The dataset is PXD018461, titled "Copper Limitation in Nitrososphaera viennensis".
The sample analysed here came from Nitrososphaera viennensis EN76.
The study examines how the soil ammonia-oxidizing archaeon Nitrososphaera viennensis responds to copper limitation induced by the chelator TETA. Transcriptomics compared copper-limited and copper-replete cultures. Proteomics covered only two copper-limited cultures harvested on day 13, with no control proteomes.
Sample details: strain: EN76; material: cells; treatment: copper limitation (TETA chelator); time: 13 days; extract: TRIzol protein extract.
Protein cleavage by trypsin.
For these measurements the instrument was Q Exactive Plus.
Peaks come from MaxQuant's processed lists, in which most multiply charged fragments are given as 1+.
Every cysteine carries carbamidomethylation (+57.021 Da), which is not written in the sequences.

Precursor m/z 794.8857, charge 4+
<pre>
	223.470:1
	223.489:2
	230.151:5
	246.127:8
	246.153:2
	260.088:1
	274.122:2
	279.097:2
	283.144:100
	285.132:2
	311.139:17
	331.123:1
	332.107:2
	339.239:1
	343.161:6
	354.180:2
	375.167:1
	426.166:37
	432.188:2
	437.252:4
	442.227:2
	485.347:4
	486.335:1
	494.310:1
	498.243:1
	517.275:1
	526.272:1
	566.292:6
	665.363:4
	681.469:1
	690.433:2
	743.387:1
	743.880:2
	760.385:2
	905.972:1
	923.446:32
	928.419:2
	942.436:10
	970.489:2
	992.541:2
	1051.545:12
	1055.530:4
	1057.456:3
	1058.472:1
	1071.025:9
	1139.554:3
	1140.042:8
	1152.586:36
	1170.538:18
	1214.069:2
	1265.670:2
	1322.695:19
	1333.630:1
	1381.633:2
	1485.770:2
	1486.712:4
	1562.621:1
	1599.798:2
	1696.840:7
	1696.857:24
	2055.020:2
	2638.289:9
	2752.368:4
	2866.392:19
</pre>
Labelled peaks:
y3	437.25
y4	566.29
y5	665.36
y7	923.45
y8	1051.55
y8^2+	526.27
y9	1152.59
y10	1265.67
y11	1322.70
y12	1485.77
y12^2+	743.39
y13	1599.80
y14	1696.86
y18^2+	1071.03
y19^2+	1139.55
y23	2638.29
y25	2866.39
b2	311.14
b3	426.17
y8-18^2+	517.28
a2	283.14
int. TK	230.15
int. YD	279.10
int. FH	285.13
int. SDE	332.11
int. DLGG	343.16
int. PNY	375.17
int. PNYG	432.19
What it could be:
#1 FYDLGGVFHSDELPNYGITKEEVEYVR (0.99)
Modifications: none; Formula: C146H210N34O46; Error: -0.0 ppm; Intensity explained: 76%; Cleavages seen: 16 of 26; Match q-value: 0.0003; From protein: Glutamyl-tRNA(Gln) amidotransferase subunit E (gatE, A0A060HG15); Position in protein: 354-380; Protein's organism: Nitrososphaera viennensis; Observed mass: 3175.514 Da; Order not shown by the fragments: F1-Y2, G5-F8, S10-L13, Y25-R27